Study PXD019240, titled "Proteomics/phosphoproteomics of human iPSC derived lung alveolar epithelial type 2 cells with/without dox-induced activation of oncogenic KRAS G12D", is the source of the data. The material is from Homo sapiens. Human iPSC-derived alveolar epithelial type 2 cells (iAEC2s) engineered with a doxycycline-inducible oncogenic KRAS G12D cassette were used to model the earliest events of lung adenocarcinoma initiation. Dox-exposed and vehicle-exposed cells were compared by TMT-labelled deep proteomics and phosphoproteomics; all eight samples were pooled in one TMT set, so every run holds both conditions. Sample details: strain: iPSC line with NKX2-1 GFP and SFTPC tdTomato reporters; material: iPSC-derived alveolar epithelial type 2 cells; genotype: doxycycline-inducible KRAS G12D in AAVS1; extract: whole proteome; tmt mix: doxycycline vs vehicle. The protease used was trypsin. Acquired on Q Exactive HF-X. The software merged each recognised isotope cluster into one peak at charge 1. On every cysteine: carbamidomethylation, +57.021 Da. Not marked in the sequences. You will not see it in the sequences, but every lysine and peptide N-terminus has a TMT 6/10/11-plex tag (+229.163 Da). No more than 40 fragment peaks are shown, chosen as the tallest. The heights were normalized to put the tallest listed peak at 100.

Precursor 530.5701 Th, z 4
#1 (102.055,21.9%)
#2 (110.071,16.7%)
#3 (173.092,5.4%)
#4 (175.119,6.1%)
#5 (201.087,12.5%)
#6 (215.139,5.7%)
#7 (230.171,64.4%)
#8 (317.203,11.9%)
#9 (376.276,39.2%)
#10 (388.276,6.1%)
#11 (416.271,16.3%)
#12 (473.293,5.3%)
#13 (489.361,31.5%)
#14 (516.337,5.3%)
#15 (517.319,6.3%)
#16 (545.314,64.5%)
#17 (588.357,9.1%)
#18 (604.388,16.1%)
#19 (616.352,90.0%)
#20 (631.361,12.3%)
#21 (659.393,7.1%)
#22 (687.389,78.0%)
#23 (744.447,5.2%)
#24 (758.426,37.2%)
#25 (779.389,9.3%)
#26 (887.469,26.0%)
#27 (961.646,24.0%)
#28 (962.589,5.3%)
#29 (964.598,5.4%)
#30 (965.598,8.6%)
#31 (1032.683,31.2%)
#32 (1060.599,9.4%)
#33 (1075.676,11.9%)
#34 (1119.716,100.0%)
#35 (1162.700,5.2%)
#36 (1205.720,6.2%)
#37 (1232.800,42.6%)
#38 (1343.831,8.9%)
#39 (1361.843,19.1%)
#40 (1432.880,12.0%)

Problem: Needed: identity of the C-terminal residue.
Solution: Lysine [K].

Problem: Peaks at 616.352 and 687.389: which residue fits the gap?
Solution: The spacing of 71.037 matches alanine (A), whose residue mass is 71.037.

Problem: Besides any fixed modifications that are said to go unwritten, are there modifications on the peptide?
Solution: None to report.

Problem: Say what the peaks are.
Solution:
| m/z | ion |
|---|---|
| 376.276 | y1 +K |
| 489.361 | y2 +L |
| 604.388 | y3 +D |
| 961.646 | y4 +K |
| 1032.683 | y5 +A |
| 1119.716 | y6 +S |
| 1232.800 | y7 +L |
| 1361.843 | y8 +E |
| 1432.880 | y9 +A |
| 317.203 | b1 +S |
| 416.271 | b2 +V |
| 545.314 | b3 +E |
| 616.352 | b4 +A |
| 687.389 | b5 +A |
| 758.426 | b6 +A |
| 887.469 | b7 +E |
| 1343.831 | y8-H2O |
| 388.276 | a2 |
| 517.319 | a3 |
| 588.357 | a4 |
| 659.393 | a5 |
| 173.092 | EA-CO internal |
| 201.087 | EA internal |
| 473.293 | KD internal |
| 516.337 | SAK internal |
| 631.361 | SAKD internal |
| 102.055 | imm E |
| 230.171 | whole tag |

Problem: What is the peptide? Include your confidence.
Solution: SVEAAAELSAKDLK
ID confidence: 99%